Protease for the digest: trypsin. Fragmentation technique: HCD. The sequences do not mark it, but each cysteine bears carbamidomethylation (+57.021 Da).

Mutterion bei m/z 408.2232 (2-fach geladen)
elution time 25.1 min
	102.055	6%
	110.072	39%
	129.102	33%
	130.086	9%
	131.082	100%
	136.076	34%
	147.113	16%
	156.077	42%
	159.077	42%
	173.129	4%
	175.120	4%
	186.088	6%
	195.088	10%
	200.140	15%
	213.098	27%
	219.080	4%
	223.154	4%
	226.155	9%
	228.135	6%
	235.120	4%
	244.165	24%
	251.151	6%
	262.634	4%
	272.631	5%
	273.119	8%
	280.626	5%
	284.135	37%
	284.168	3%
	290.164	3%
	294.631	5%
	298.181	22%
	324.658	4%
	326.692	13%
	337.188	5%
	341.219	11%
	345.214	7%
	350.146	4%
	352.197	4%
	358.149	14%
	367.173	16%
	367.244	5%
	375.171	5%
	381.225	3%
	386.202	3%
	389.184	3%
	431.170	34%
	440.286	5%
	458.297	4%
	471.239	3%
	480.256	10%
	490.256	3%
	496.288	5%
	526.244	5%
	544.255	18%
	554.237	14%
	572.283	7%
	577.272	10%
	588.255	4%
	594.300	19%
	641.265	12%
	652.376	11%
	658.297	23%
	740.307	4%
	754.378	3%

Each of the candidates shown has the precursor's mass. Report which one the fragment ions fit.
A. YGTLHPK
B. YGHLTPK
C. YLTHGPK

The answer is B.

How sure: almost certain
Peaks accounted for:
* 110.07 = Imm-H
* 129.10 = y1-H2O
* 130.09 = y1-NH3
* 136.08 = Imm-Y
* 147.11 = y1
* 226.16 = y2-H2O
* 244.17 = y2
* 298.18 = y5 2+
* 326.69 = y6 2+
* 345.21 = y3
* 352.20 = internal HLT
* 358.15 = b3
* 440.29 = y4-H2O
* 458.30 = y4
* 471.24 = b4
* 572.28 = b5
* 652.38 = y6